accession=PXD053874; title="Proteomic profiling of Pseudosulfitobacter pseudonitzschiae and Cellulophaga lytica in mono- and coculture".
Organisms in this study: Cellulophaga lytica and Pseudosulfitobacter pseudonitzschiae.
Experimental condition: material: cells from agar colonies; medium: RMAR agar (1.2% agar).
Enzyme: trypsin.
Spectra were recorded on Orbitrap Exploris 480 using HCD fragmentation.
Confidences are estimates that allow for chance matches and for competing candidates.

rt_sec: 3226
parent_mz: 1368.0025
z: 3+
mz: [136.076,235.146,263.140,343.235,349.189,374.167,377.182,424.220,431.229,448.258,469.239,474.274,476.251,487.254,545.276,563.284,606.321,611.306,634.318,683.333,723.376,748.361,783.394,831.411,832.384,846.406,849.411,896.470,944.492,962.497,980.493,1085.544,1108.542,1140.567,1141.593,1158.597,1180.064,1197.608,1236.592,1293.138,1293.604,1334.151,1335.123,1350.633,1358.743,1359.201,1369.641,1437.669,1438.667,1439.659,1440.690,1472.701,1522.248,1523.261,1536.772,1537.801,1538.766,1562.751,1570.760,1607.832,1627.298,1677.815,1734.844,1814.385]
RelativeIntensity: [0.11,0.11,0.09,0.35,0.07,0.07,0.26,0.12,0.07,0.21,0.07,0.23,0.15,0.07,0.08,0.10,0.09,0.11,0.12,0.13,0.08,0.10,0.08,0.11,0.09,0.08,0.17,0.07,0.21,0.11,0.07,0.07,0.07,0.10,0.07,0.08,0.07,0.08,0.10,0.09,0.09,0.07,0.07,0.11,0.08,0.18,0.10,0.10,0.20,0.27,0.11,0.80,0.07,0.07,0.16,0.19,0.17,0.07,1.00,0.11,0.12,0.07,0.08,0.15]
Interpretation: YVGGVSANTLPVPMMNIIN[-17.0265]GGSHSDAPIAFQEFMVMPVK
Confidence: unlikely, 20%
Other contenders: YVGGVSANTLPVPMMN[-17.0265]IINGGSHSDAPIAFQEFMVMPVK - unlikely, 20%
Localization is not certain.
Assignments for the leading candidate: 1570.760 (y29++), 1472.701 (y27++), 343.235 (y3+), 377.182 (b4+), 474.274 (y4+), 448.258 (a5+), 944.492 (b10-H2O+), 849.411 (b9+), 476.251 (b5+), 634.318 (b7+), 1627.298 (y30++), 235.146 (a2+), 831.411 (b9-H2O+), 136.076 (Imm-Y), 962.497 (b10+), 1607.832 (y14+), 563.284 (b6+), 748.361 (b8+), 606.321 (a7+), 263.140 (b2+), 832.384 (b9-NH3+), 1293.138 (y24++), 545.276 (b6-H2O+), 1734.844 (y32++), 349.189 (a4+), 1677.815 (y31++), 1141.593 (b12-NH3+), 374.167 (internal-SANT), 1108.542 (y9+), 1522.248 (y28++), 980.493 (y8+)